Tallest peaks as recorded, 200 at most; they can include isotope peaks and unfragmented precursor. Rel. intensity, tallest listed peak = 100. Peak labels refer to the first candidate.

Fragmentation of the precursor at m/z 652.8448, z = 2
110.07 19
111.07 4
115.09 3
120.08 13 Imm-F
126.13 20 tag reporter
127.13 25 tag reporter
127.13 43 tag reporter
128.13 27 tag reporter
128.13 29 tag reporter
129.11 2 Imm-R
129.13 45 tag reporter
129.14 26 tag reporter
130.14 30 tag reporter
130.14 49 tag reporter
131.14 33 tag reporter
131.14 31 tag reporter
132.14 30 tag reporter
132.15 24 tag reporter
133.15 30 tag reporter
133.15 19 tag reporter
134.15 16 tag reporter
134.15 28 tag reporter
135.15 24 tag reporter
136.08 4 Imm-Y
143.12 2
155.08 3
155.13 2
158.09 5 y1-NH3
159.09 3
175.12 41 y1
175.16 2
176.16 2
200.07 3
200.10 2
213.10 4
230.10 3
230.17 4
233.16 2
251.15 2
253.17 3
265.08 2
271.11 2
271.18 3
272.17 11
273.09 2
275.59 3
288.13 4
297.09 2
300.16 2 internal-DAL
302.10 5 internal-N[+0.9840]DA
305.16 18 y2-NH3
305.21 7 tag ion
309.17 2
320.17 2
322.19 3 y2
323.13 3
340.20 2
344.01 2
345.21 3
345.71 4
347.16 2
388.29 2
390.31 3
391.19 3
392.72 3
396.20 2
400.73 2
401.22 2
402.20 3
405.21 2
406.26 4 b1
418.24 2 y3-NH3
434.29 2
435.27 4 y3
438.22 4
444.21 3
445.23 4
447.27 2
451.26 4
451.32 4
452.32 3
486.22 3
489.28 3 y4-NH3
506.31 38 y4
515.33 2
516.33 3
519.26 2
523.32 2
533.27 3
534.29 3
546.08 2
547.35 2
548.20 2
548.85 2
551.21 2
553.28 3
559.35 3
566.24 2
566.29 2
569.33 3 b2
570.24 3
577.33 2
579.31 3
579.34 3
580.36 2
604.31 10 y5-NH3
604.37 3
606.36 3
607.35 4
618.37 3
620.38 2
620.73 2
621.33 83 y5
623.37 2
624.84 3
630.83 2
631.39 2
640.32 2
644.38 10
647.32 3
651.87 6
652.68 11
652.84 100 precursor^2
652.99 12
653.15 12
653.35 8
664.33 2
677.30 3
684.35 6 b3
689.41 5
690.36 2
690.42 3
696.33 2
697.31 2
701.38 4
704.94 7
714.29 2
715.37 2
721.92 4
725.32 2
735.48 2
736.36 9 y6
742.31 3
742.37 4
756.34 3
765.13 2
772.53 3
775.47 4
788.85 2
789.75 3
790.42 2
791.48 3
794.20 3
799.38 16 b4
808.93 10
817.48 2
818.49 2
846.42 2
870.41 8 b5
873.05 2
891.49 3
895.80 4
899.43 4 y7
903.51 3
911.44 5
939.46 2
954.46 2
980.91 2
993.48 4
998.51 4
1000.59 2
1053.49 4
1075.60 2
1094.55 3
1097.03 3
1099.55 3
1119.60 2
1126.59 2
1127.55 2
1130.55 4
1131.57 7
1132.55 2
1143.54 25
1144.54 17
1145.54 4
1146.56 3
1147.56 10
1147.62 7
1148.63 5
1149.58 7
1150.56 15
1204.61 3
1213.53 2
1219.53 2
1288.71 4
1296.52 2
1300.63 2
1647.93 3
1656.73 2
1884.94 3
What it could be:
1) [+304.2071]-TYN[+0.9840]DALFR	99%
PTMs: a TMTpro tag on the N-terminus and deamidation on N3
Elemental formula: C53[13C]7H90N12[15N]2O18
Monoisotopic mass: 1303.6733 Da
Mass error: +1.3 ppm
Intensity explained: 61%
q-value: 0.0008
Protein: Claudin domain-containing protein 1 (CLDND1, Q9NY35)
Residues: 63-70
Observed mass: 1303.675 Da

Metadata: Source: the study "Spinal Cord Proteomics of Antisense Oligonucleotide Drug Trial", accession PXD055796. Organism(s): Homo sapiens. Conditions of this sample: run type: fraction series; material: spinal cord tissue; extract: high-pH reversed-phase peptide fraction; fraction: 62. Protease for the digest: trypsin. The fragmentation method was HCD, and the measurements were made on Orbitrap Astral.